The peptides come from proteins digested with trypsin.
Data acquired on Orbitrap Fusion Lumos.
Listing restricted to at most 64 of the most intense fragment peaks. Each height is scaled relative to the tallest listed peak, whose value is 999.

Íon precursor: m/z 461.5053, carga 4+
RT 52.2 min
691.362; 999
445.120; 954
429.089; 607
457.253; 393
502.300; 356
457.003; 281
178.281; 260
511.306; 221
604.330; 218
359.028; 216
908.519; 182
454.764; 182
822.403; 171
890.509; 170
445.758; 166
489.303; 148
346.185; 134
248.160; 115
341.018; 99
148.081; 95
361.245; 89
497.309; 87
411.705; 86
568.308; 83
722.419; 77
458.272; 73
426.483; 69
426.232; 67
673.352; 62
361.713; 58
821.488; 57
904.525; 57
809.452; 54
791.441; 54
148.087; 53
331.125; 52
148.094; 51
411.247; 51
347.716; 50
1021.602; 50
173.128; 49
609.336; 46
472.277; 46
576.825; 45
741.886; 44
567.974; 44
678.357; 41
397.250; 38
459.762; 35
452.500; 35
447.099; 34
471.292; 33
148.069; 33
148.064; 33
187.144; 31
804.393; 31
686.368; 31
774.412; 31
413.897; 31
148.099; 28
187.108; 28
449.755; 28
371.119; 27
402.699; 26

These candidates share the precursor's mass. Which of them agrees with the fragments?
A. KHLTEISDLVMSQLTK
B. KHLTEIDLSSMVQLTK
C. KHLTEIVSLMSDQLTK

C, namely KHLTEIVSLMSDQLTK. Looking at matched b and y ions, we get 8 for A, 7 for B and 20 for C.

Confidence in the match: 99%
Identified fragments: y2 248.160, y3 361.245, y4 489.303, y5 604.330, y6 691.362, y6++ 346.185, y7 822.403, y7++ 411.705, b5 609.336, b6 722.419, b6++ 361.713, b7 821.488, b7++ 411.247, b8 908.519, b8++ 454.764, b9 1021.602, b9++ 511.306, b10++ 576.825, b11+++ 413.897, b13++ 741.886, y4-H2O 471.292, y4-NH3 472.277, y6-H2O 673.352, y7-H2O 804.393, y7-H2O++ 402.699, b8-H2O 890.509, b8-H2O++ 445.758, b9-H2O++ 502.300, b10-NH3++ 568.308, p-H2O++++ 457.003, p-NH3++++ 457.253, VS internal 187.108, SDQ internal 331.125